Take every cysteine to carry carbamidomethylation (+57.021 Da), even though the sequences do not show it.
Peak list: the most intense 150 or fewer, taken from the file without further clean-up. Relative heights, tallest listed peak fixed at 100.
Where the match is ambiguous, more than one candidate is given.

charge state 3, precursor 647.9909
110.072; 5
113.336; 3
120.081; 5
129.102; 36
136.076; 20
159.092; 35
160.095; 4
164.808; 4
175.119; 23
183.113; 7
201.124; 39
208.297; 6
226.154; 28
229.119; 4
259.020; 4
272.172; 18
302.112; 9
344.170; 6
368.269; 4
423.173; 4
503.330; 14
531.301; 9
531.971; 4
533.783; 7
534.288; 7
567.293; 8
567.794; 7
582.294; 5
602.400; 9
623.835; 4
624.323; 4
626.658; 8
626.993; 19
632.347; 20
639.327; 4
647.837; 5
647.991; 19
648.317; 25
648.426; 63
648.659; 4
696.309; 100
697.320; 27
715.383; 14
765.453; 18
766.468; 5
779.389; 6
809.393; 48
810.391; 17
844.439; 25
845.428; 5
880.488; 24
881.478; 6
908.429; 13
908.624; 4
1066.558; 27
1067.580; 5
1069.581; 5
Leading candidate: YRNFDIPKEM[Oxidation]TGIWR
Chance of being right: 99%
Modifications: oxidation on M10
Precursor error: -3.0 ppm
Explained intensity: 52%
Backbone bonds with an ion: 7 of 14
From protein: Chloride intracellular channel protein 4 (CLIC4, Q9Y696)
Protein's organism: Homo sapiens
Identified fragments: b5 696.309, b6 809.393, internal DI-CO 201.124, Imm-W 159.092, internal PK 226.154, y1 175.119, Imm-Y 136.076, y5 632.347, precursor+++ 647.991, b6 13C 810.391, y6-CH4SO 715.383, y7 908.429, y4 531.301, y9++ 567.293, precursor-CH4SO+++ 626.658, y9++ 13C 567.794, y2-NH3 344.170, y6 779.389, y9-CH4SO 1069.581, b9++ 582.294, Imm-F 120.081, y10++ 623.835, internal DI 229.119, Imm-W 13C 160.095

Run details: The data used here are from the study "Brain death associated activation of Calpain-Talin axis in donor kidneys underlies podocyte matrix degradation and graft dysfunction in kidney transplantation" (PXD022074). The sample under study is from Homo sapiens. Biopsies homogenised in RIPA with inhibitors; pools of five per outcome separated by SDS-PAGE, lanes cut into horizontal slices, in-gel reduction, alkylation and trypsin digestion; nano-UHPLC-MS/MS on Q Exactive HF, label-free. Conditions of this sample: run type: fraction series; material: kidney cortex biopsy, pooled; fraction: gel slice 18. The protease here was trypsin. Run on Q Exactive HF.